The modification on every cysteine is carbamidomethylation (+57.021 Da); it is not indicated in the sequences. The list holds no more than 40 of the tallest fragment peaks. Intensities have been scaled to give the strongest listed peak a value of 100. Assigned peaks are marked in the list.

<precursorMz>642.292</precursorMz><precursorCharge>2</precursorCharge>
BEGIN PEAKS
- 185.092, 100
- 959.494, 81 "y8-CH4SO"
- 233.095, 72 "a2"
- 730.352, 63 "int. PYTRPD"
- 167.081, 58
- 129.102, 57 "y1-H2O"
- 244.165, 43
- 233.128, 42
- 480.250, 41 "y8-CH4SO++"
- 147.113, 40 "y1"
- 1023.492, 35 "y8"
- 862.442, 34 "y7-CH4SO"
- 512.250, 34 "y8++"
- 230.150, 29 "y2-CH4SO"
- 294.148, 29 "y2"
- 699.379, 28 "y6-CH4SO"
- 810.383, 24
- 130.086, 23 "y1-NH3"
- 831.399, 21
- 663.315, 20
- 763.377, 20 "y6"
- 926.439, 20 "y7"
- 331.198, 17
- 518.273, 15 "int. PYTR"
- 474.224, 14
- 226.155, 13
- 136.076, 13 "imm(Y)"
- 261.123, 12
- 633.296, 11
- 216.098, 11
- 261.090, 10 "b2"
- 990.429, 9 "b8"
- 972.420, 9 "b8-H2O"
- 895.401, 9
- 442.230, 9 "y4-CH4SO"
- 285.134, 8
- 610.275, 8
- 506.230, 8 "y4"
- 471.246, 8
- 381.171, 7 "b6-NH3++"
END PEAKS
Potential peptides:
1. EMPYTRPDM(+15.99)K | 0.99
Formula: C54H86N14O18S2 | Matched intensity: 62% | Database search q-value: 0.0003 | Protein: Oligoendopeptidase F, putative (TDE_2738, Q73J38) | Location: 17-26

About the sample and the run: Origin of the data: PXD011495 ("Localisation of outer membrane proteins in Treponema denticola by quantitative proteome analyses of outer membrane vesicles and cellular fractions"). The sample was sourced from Treponema denticola ATCC 35405. Sample conditions: strain: ATCC 35405. For digestion, trypsin was used. Data were collected on Q Exactive.